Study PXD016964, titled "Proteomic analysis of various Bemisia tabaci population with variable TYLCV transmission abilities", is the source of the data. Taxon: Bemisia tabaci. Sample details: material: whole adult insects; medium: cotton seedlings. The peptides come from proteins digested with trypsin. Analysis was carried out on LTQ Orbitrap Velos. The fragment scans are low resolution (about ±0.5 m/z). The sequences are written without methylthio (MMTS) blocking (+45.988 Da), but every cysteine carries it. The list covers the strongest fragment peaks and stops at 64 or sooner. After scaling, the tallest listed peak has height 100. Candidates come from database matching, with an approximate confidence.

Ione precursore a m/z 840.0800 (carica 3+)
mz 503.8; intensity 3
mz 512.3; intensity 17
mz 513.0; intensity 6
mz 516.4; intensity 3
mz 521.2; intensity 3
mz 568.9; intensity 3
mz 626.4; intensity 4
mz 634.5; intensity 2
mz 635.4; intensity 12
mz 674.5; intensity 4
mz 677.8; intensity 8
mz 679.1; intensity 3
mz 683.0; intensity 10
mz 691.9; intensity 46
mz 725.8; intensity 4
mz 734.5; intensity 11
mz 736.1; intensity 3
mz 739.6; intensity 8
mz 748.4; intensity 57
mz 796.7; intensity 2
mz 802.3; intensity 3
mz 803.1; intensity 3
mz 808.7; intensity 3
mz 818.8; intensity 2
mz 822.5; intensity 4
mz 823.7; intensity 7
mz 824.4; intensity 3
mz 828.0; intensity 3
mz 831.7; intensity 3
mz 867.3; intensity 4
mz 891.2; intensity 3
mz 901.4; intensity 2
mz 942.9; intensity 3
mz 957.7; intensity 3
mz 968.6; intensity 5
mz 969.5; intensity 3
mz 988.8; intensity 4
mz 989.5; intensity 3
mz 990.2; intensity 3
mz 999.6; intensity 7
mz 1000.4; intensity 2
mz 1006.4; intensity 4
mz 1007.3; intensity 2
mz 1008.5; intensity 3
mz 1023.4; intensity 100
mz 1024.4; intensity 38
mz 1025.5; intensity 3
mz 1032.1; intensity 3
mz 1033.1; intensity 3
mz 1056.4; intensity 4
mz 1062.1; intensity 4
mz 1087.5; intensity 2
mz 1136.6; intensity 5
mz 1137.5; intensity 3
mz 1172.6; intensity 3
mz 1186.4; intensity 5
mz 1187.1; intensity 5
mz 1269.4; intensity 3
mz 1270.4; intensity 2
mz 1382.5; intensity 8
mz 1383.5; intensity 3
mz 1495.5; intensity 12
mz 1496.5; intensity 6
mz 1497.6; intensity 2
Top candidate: RVFIMDNCEDLIPEYLNFIK
Confidence in the match: 99%
Next best: none in contention
Elemental formula: C114H176N26O32S3
Monoisotopic mass: 2517.2106 Da
Error: +3.0 ppm
Explained intensity: 67%
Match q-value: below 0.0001
Observed mass: 2517.218 Da
Annotated peaks: {"y8++": 512.3, "y4": 521.2, "b10++": 635.4, "y11++": 683.0, "b11++": 691.9, "b12++": 748.4, "b15++": 942.9, "b16++": 999.6, "y8": 1023.4, "y8 isotope": 1024.4, "b17++": 1056.4, "y9": 1136.6, "y9 isotope": 1137.5, "b10": 1269.4, "b10 isotope": 1270.4, "b11": 1382.5, "b11 isotope": 1383.5, "b12": 1495.5, "b12 isotope": 1496.5}